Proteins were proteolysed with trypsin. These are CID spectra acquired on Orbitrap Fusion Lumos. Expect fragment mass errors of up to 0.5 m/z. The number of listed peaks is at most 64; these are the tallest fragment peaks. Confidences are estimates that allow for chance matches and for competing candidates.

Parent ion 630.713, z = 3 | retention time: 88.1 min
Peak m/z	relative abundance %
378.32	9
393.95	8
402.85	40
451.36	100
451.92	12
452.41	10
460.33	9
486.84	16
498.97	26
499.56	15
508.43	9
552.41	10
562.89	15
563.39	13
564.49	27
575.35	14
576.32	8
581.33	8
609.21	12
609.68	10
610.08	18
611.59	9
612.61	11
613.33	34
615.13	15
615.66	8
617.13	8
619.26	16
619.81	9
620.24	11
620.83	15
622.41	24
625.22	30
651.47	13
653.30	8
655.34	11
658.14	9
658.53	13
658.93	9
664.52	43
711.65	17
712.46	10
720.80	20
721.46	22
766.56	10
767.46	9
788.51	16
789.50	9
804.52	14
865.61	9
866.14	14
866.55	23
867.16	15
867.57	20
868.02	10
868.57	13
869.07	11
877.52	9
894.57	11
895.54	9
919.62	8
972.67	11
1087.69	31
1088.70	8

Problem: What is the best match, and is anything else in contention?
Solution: (+304.21)-ILSHLQQDSLK(+304.21)
Match confidence: 99%
Other contenders: none found

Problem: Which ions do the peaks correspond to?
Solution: 451.36 (y1); 564.49 (y2); 498.97 (b6++); 562.89 (b7++); 651.47 (y3); 894.57 (y5); 766.56 (y4); 378.32 (b4++)